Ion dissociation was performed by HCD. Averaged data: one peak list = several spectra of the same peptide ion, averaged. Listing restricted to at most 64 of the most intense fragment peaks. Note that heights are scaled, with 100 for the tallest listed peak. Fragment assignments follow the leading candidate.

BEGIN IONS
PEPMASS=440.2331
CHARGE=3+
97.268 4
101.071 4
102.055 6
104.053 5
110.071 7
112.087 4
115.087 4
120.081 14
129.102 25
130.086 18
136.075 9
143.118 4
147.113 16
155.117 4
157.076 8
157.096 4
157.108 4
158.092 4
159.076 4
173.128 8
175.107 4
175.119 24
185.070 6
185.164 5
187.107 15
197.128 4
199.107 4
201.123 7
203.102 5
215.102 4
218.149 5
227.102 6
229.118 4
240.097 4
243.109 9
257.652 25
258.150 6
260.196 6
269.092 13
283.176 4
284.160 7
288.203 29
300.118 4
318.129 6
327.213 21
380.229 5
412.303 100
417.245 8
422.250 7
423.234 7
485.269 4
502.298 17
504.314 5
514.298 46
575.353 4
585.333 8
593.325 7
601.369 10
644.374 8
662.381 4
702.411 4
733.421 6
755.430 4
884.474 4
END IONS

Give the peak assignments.
147.113 → y1+
260.196 → y2+
502.298 → y4+
601.369 → y5+
702.411 → y6+
203.102 → b2+
318.129 → b3+
129.102 → y1-H2O+
130.086 → y1-NH3+
485.269 → y4-NH3+
884.474 → y8-H2O+
300.118 → b3-H2O+
175.107 → a2+
101.071 → Q immonium
102.055 → E immonium

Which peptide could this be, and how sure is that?
  TTDVEATVNQIK, 99%

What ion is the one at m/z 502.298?
m/z 502.298 is due to y4+, that is, the last 4 residues (NQIK), charge 1+.